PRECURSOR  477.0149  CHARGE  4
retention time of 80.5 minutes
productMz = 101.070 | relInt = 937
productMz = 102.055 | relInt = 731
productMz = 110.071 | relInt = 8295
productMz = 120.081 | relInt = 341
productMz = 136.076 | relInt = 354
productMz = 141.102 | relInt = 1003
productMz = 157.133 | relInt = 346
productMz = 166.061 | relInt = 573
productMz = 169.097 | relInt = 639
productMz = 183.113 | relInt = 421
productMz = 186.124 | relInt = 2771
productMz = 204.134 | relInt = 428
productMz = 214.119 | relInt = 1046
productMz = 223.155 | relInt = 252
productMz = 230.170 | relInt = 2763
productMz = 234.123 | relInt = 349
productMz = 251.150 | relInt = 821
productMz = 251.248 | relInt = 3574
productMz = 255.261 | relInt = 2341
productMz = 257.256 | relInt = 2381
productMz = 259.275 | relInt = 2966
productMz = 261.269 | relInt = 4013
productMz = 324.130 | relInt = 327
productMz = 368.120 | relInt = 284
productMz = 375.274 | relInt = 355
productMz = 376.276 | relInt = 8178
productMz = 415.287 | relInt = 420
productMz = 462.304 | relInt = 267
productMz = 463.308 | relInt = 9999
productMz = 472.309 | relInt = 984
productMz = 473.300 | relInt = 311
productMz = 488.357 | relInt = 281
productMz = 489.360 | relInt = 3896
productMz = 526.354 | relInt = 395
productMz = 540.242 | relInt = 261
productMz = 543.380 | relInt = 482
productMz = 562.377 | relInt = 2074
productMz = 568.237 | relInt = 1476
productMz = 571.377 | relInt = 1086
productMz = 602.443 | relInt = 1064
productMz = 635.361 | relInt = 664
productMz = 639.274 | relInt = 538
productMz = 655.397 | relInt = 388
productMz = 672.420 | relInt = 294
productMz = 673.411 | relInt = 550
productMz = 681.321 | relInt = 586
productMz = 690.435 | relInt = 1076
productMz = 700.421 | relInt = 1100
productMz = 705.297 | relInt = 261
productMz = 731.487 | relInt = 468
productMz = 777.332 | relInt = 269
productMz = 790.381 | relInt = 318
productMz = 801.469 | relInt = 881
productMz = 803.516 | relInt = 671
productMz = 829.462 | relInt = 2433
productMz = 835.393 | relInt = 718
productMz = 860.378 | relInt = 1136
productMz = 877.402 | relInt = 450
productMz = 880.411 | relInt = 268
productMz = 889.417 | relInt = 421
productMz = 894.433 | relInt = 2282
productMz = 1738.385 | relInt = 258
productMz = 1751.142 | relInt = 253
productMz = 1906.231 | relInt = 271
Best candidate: NVLHTVDDHAIQVSK(+229.16) (confident)
PTMs: a TMT 6/10/11-plex tag on K15
Theoretical neutral mass: 1904.0319 Da
Error: -0.7 ppm
Intensity explained: 50%
Protein match: Transglutaminase-like domain-containing protein (MGAL_10B086807, A0A8B6H439)
Protein positions: 648-662
Neutral mass: 1904.030 Da
Peak annotations: {"376.276": "y1", "463.308": "y2", "562.377": "y3", "690.435": "y4", "803.516": "y5", "214.119": "b2", "894.433": "b8", "223.155": "y2-18^2+", "672.420": "y4-18", "673.411": "y4-17", "877.402": "b8-17", "186.124": "a2", "251.150": "int LH", "324.130": "int DHA", "368.120": "int DDH", "101.070": "Q immonium", "110.071": "H immonium", "230.170": "tag ion"}

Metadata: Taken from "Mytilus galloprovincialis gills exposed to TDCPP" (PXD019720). Taxon: Mytilus galloprovincialis. Conditions of this sample: run type: fraction series; material: gills; mixed conditions: control, solvent control (acetone) and TDCPP 10 µg/L at 7 and 28 days; extract: high pH reversed-phase peptide fraction; fraction: fraction 3. Digestion enzyme: trypsin. MS/MS acquired on LTQ Orbitrap Elite.